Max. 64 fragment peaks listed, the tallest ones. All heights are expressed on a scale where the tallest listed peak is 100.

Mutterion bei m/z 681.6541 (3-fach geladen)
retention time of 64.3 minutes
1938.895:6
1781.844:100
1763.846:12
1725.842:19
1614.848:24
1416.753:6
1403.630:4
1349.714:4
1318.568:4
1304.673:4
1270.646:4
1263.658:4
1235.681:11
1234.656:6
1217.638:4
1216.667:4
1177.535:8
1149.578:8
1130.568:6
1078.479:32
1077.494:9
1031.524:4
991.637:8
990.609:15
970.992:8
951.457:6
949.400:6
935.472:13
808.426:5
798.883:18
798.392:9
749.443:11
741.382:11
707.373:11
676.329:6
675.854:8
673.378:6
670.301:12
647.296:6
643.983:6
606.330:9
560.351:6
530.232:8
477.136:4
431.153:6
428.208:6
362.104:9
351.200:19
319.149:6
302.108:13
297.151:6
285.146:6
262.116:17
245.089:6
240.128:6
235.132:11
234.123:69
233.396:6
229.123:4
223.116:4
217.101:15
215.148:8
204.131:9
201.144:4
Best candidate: NFGEDMDDEKLRELFGK (confidence 0.99)
Calculated monoisotopic mass: 2041.9415 Da; Precursor error: -0.5 ppm; Explained intensity: 44%; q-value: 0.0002
Assignments:
ion	m/z
y2	204.131
y3	351.200
y6	749.443
y8	990.609
y10	1234.656
y11	1349.714
y13++	798.392
y15	1781.844
b2	262.116
y10-H2O	1216.667
y10-NH3	1217.638
y15-H2O	1763.846
b2-NH3	245.089
b3-NH3	302.108
b4-NH3	431.153
a2	234.123
DMD internal	362.104

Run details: Species sampled: Oncorhynchus mykiss. Recorded for this sample: material: posterior intestinal mucosa; treatment: mock exposure (sterile tryptic soya broth); time: 3 days post exposure; extract: FASP tryptic digest. The sample was digested using trypsin. Spectrometer: TripleTOF 5600.